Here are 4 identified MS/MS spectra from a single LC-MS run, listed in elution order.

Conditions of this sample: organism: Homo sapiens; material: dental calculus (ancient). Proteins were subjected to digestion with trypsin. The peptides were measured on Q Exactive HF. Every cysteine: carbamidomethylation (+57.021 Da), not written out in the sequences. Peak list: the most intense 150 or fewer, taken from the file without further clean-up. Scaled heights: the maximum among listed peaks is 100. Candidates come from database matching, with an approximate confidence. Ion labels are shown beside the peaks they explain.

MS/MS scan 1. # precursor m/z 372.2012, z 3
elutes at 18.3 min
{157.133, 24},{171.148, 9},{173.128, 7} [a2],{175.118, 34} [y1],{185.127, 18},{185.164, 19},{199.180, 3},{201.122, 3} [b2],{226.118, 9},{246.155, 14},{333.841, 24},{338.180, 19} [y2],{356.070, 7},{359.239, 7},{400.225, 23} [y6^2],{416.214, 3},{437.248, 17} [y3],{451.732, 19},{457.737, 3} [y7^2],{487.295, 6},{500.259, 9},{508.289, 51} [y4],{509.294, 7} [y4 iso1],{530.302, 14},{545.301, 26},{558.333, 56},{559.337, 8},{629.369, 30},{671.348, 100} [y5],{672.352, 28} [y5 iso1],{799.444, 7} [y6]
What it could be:
#1 VTDKYAVYR	almost certain
Mods: none
Molecular formula: C51H79N13O15
Calculated mass: 1113.5819 Da
Mass error: -0.1 ppm

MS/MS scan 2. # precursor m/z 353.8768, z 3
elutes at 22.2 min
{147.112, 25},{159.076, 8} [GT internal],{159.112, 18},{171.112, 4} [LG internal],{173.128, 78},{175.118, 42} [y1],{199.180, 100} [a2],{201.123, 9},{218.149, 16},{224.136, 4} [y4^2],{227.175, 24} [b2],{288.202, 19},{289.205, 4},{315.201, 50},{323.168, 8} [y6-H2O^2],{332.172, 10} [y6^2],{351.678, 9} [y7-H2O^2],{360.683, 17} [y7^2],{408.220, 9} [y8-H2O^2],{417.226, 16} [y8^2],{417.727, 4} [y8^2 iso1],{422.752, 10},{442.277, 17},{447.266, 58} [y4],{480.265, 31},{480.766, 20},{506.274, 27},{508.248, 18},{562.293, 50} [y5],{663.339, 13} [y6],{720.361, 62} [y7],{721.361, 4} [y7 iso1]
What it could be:
#1 ILLGTDSGKR	almost certain
Mods: none
Molecular formula: C45H82N14O15
Calculated mass: 1058.6084 Da
Mass error: +0.2 ppm

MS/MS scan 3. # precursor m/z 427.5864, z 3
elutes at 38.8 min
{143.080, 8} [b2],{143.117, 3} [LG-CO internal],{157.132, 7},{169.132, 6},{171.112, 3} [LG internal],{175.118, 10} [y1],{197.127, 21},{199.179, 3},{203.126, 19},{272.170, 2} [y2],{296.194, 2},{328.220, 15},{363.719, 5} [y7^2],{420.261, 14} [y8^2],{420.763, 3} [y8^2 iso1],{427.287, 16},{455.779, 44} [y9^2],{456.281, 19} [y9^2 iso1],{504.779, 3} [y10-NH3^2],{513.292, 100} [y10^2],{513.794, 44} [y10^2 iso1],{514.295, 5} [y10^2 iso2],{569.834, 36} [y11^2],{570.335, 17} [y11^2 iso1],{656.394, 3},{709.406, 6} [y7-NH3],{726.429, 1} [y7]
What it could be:
#1 AALDALGAIGRPR	almost certain
Mods: none
Molecular formula: C55H97N19O16
Calculated mass: 1279.7361 Da
Mass error: +1.0 ppm

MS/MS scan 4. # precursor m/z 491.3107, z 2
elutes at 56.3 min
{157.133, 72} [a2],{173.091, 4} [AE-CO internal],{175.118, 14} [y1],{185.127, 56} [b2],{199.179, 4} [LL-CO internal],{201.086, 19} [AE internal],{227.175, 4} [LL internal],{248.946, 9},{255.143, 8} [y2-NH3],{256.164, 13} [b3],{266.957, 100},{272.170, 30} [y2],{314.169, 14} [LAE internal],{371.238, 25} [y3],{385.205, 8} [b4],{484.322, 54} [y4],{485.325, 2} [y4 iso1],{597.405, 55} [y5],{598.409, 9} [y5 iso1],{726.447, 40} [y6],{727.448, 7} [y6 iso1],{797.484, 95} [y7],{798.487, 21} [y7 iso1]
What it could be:
#1 ALAELLVPR	almost certain
Mods: none
Molecular formula: C45H80N12O12
Calculated mass: 980.6019 Da
Mass error: +5.1 ppm